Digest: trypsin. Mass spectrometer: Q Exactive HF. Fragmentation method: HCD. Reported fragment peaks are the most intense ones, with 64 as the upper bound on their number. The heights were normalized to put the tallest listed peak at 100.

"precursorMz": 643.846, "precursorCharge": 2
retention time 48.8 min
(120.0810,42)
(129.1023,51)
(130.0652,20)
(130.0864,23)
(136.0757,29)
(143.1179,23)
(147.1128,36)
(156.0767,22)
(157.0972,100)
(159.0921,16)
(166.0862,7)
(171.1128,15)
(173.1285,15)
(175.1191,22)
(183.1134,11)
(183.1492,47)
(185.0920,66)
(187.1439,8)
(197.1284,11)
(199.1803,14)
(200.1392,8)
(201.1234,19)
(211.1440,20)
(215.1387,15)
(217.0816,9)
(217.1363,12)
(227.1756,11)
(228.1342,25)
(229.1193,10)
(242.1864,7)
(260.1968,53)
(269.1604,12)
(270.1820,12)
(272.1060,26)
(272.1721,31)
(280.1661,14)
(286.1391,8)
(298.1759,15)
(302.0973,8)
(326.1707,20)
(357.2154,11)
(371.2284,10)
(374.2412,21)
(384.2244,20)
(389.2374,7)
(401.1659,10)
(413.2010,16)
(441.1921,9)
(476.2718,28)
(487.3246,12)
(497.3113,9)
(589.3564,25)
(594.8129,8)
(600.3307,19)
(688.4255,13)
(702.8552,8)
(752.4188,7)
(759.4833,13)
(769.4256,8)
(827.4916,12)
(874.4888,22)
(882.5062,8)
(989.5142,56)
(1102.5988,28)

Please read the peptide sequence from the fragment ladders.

The precursor appears at m/z 643.846 with charge 2+; its neutral mass is 1285.677 Da.

The y ions, taken from the C-terminus, build up from water plus a proton (19.018):
y1 147.1128: +128.0950 = K
y2 260.1968: +113.0840 = L/I
y3 389.2374: +129.0406 = E
y4 476.2718: +87.0344 = S
y5 589.3564: +113.0846 = L/I
y6 688.4255: +99.0691 = V
y(n) 874.4888: +186.0633 = a gap that could be W, or A + D, or E + G
y(n) 989.5142: +115.0254 = D
y(n) 1102.5988: +113.0846 = L/I
Remaining mass between the last y ion and MH+: 184.09 = a gap that could be P + S

We read the b series from the N-terminus, starting from a proton (1.007):
b2 185.0920: +184.0847 = a gap that could be P + S
b3 298.1759: +113.0839 = L/I
b4 413.2010: +115.0251 = D

What the steps support is (184.0847 Da)LD(186.0633 Da)VLSELK; they leave the rest open. L = Leu or Ile.

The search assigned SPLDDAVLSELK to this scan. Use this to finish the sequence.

The gap of 184.0847 is SP, calculated 184.085.
The gap of 186.0633 is DA, calculated 186.064.
The peptide's calculated mass is 1285.677 Da.

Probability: 99%
Fragment ions: 147.11 (y1); 260.20 (y2); 389.24 (y3); 476.27 (y4); 589.36 (y5); 688.43 (y6); 874.49 (y8); 989.51 (y9); 1102.60 (y10); 600.33 (y11++); 185.09 (b2); 298.18 (b3); 413.20 (b4); 129.10 (y1-H2O); 130.09 (y1-NH3); 242.19 (y2-H2O); 371.23 (y3-H2O); 280.17 (b3-H2O); 157.10 (a2); 270.18 (a3); 143.12 (internal AV-CO); 171.11 (internal AV); 173.13 (internal LS-CO); 183.11 (internal LS-H2O); 183.15 (internal PL-CO); 201.12 (internal LS); 211.14 (internal PL); 217.08 (internal SE); 229.12 (internal LD); 286.14 (internal DAV); 302.10 (internal DDA); 326.17 (internal PLD); 401.17 (internal DDAV)